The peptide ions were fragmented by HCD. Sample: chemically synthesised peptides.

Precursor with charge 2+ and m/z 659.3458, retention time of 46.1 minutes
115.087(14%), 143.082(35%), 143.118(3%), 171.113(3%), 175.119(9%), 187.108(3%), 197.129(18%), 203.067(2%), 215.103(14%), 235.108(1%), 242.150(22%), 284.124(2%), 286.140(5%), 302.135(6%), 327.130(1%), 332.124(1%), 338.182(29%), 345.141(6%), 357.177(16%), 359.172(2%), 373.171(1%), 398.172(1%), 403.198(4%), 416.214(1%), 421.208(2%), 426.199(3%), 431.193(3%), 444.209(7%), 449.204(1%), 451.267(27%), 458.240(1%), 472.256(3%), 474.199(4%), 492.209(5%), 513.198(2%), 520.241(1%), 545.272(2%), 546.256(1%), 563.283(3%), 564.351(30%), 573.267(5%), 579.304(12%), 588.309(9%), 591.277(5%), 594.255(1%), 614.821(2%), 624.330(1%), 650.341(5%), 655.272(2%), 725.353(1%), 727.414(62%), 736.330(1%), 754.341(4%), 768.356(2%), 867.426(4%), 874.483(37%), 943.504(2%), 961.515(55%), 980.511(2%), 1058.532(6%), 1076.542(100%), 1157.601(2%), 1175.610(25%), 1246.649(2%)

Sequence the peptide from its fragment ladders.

The precursor m/z of 659.3458 at charge 2+ translates to a neutral mass of 1316.677 Da.

The y series goes from the C-terminus, and its starting value is water plus a proton (19.018):
y1 175.119: +156.101 = R
y2 338.182: +163.063 = Y
y3 451.267: +113.085 = L/I
y4 564.351: +113.084 = L/I
y5 727.414: +163.063 = Y
y6 874.483: +147.069 = F
y7 961.515: +87.032 = S
y8 1076.542: +115.027 = D
y9 1175.610: +99.068 = V
y10 1246.649: +71.039 = A
Step from the final y ion to the whole peptide (MH+): 71.04 = A

b series, reading in from the N-terminus, initial value a proton (1.007):
b2 143.082: +142.075 = a mass that would fit A + A
b3 242.150: +99.068 = V
b4 357.177: +115.027 = D
b5 444.209: +87.032 = S
b6 591.277: +147.068 = F
b7 754.341: +163.064 = Y
b8 867.426: +113.085 = L/I
b9 980.511: +113.085 = L/I
Difference between MH+ less water and the last b ion: 319.16 = a gap that fits R + Y (order open)

The peptide in the match is AAVDSFYLLYR, at 1316.676 Da by calculation. The steps do not tell L from I, so the letters chosen there are not shown by the ladders.

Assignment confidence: 0.99
Assigned peaks: a(2) at 115.087, b(2) at 143.082, int(AV-CO) at 143.118, int(AV) at 171.113, y(1) at 175.119, int(VD-CO) at 187.108, int(DS) at 203.067, int(VD) at 215.103, int(SF) at 235.108, b(3) at 242.150, int(VDS-H2O) at 284.124, int(AVD) at 286.140, int(VDS) at 302.135, y(2) at 338.182, b(4) at 357.177, int(AVDS) at 373.171, int(SFY) at 398.172, a(5) at 416.214, b(5)-H2O at 426.199, b(5) at 444.209, int(VDSF) at 449.204, y(3) at 451.267, y(7)-H2O^2 at 472.256, int(DSFY) at 513.198, a(6) at 563.283, y(4) at 564.351, b(6)-H2O at 573.267, y(9)-H2O^2 at 579.304, y(9)^2 at 588.309, b(6) at 591.277, y(10)-H2O^2 at 614.821, precursor-H2O^2 at 650.341, y(5) at 727.414, b(7)-H2O at 736.330, b(7) at 754.341, b(8) at 867.426, y(6) at 874.483, y(7)-H2O at 943.504, y(7) at 961.515, b(9) at 980.511, y(8)-H2O at 1058.532, y(8) at 1076.542, y(9)-H2O at 1157.601, y(9) at 1175.610, y(10) at 1246.649